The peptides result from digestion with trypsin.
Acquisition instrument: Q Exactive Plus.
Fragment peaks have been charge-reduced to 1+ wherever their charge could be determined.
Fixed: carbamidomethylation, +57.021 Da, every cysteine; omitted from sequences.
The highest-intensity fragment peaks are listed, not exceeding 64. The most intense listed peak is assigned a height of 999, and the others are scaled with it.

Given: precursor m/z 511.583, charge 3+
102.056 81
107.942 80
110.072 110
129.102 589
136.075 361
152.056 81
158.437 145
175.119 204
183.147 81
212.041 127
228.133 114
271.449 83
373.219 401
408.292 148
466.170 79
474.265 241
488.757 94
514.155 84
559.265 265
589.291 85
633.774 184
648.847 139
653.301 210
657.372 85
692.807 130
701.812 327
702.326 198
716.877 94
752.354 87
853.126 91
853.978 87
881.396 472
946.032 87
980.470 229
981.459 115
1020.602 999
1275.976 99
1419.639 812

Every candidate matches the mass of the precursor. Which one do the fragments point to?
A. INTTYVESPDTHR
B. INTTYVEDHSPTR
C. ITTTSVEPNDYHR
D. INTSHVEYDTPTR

Option D. Ion matches (b and y): 4 for A, 5 for B, 2 for C and 11 for D.

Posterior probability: 99%
Ions assigned:
mz,ion
175.119,y1
373.219,y3
474.265,y4
589.291,y5
752.354,y6
881.396,y7
980.470,y8
559.265,y9 2+
653.301,y11 2+
1419.639,y12
228.133,b2
701.812,y12-NH3 2+
102.056,imm E
110.072,imm H
136.075,imm Y